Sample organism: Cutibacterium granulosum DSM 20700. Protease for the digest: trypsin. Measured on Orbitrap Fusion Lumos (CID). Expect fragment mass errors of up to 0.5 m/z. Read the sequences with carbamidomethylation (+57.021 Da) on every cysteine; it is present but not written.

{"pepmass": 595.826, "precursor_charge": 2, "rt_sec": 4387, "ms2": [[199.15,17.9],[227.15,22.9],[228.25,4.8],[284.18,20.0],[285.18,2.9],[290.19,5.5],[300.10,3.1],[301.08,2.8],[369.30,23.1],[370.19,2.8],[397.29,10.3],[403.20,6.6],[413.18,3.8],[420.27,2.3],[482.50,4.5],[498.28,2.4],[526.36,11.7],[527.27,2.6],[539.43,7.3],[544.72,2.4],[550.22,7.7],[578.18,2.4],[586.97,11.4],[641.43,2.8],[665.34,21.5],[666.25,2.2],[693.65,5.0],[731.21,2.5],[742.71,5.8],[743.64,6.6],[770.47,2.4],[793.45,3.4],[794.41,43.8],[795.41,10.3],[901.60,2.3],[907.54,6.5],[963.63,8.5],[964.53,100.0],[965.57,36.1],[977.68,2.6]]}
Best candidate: LLGLEDFLN(+0.98)R, confident, 99%
Molecular formula: C54H87N13O17; Bonds covered: 8 of 9
Annotated peaks: {"199.15": "a2", "227.15": "b2", "284.18": "b3", "290.19": "y2", "369.30": "a4", "397.29": "b4", "403.20": "y3", "526.36": "b5", "527.27": "b5 iso1", "539.43": "y9(2+)", "550.22": "y4", "586.97": "p-H2O(2+)", "641.43": "b6", "665.34": "y5", "666.25": "y5 iso1", "770.47": "b7-H2O", "794.41": "y6", "795.41": "y6 iso1", "901.60": "b8", "907.54": "y7", "964.53": "y8", "965.57": "y8 iso1"}